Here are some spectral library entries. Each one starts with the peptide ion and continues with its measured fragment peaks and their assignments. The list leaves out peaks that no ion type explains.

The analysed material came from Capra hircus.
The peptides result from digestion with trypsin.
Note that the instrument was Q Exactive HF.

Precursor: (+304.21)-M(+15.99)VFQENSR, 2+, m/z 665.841
101.071	11	imm. Q
112.087	13	imm. R-NH3
158.093	27	y1-NH3
175.119	53	y1
245.127	13	y2-NH3
262.151	15	y2
359.167	24	y3-NH3
376.195	40	y3
452.244	36	b1
505.237	16	y4
551.309	21	b2
616.266	11	y5-NH3
633.296	27	y5
633.838	100	p-CH4SO(2+)
780.362	62	y6
862.404	12	y7-NH3
879.428	70	y7
Confidence: 99%

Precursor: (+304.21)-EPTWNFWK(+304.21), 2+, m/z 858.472
159.090	28	imm. W
305.209	16	whole tag
406.254	10	a1
434.252	100	b1
448.197	4	internal-WNF
451.313	29	y1
499.228	8	internal-PTWN
531.307	8	b2
637.397	18	y2
646.293	9	internal-PTWNF
784.471	8	y3
898.511	6	y4
932.485	9	b5
1084.568	5	y5
1282.677	8	y7
Confidence: 99%

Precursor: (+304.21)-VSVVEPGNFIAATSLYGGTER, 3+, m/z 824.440
175.120	44	y1
269.124	57	internal-PGN
404.278	58	b1
473.301	18	b2-H2O
519.253	35	y5
590.380	52	b3
689.446	47	b4
818.483	100	b5
882.426	30	y8
983.478	37	y9
1086.621	26	b8
1125.549	47	y11
Confidence: 99%

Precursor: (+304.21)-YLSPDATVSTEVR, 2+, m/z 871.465
136.076	8	imm. Y
158.092	9	y1-NH3
175.119	51	y1
213.087	8	internal-PD
257.161	10	y2-NH3
274.188	52	y2
284.124	12	internal-PDA
300.119	8	internal-SPD
318.129	5	internal-STE
385.171	9	internal-PDAT
440.277	36	a1
468.272	100	b1
484.242	5	internal-PDATV
504.278	6	y4
553.362	11	a2
571.272	7	internal-PDATVS
581.357	25	b2
591.310	12	y5
640.397	6	a3
650.378	10	b3-H2O
668.387	20	b3
690.375	9	y6
791.425	12	y7
844.453	7	y8-H2O
862.463	96	y8
880.462	8	b5
951.507	6	b6
977.492	11	y9
1034.545	5	b7-H2O
1052.553	6	b7
1074.542	56	y10
1143.566	6	y11-H2O
1161.576	48	y11
1256.646	6	y12-H2O
1274.661	54	y12
Confidence: 99%